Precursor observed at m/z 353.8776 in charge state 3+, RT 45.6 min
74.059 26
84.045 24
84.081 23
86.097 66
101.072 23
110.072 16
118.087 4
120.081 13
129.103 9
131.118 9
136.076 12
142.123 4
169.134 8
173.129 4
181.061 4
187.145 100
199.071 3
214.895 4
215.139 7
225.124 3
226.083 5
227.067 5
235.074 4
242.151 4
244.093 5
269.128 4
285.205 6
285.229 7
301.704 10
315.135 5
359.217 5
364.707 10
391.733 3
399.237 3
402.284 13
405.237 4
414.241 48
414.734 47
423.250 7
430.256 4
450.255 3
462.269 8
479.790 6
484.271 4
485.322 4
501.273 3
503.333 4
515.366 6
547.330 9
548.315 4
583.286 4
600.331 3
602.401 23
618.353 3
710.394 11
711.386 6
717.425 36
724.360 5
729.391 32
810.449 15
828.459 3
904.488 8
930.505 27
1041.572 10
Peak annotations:
| m/z | ion |
|---|---|
| 74.059 | a_1 |
| 84.045 | immonium Q-NH3 |
| 84.081 | immonium K-NH3 |
| 86.097 | immonium L/I |
| 101.072 | immonium Q |
| 118.087 | y_1 |
| 187.145 | a_2 |
| 215.139 | b_2 |
| 242.151 | internal-LQ |
| 244.093 | internal-QD |
| 285.205 | internal-RK |
| 301.704 | y_5^2+ |
| 359.217 | y_6^2+ |
| 402.284 | y_3 |
| 414.241 | y_7-H2O^2+ |
| 414.734 | y_7-NH3^2+ |
| 423.250 | y_7^2+ |
| 479.790 | y_8^2+ |
| 485.322 | internal-SIRK |
| 515.366 | y_4 |
| 602.401 | y_5 |
| 717.425 | y_6 |
| 828.459 | y_7-NH3 |
Assignment: TLQDSIRKV (confident, 99%)
Molecular formula: C45H82N14O15
Theoretical neutral mass: 1058.6084 Da
Explained intensity: 62%
Protein: Thrombospondin-1 (THBS1, P07996)
Neutral mass: 1058.611 Da
Order taken from the database: R7-K8

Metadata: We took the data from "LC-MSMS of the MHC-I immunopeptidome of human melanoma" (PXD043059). Species sampled: Homo sapiens. Conditions of this sample: extract: MHC class I immunoprecipitated peptides. Note that the peptides were measured with no protease digestion. The instrument used was orbitrap.